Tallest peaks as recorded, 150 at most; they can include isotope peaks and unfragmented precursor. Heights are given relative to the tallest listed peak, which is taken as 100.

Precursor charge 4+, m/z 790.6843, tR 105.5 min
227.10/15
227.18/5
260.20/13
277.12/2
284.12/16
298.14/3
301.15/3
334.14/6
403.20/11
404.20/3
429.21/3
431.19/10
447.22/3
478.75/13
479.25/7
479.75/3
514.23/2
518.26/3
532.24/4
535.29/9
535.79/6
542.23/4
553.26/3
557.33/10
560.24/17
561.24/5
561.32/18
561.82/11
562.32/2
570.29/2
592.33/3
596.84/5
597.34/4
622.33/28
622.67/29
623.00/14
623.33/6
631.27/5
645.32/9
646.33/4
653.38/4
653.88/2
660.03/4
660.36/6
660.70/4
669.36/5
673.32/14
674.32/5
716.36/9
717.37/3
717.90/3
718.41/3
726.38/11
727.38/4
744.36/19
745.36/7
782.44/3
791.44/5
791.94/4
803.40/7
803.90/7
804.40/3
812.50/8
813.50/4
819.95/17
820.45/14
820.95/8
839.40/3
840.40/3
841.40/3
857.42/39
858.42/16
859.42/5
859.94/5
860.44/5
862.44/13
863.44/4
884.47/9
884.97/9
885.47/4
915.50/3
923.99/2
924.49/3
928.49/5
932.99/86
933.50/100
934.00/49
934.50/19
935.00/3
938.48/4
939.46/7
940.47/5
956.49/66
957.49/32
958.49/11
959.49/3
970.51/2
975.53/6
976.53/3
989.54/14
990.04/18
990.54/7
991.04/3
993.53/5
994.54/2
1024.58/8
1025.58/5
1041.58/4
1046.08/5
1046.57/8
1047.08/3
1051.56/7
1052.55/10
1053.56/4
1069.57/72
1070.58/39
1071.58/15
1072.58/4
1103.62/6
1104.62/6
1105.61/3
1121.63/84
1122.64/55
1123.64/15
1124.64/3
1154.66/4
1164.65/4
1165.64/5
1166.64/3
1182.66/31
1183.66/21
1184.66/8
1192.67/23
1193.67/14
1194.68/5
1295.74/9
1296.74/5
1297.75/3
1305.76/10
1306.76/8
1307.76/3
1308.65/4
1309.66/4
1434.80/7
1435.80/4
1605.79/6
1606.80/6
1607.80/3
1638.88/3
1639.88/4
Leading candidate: no confident match

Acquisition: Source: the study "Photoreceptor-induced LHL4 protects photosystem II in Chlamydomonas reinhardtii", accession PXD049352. organism=Chlamydomonas reinhardtii. Mildly lysed cells crosslinked with DMTMM, thylakoids purified and separated by BN-PAGE; LHL4 bands excised, re-crosslinked, in-gel digested; 180 min LC gradient, Orbitrap Exploris 480, stepped HCD, charge 3-8. Digestion of the proteins employed trypsin. Run on Orbitrap Exploris 480.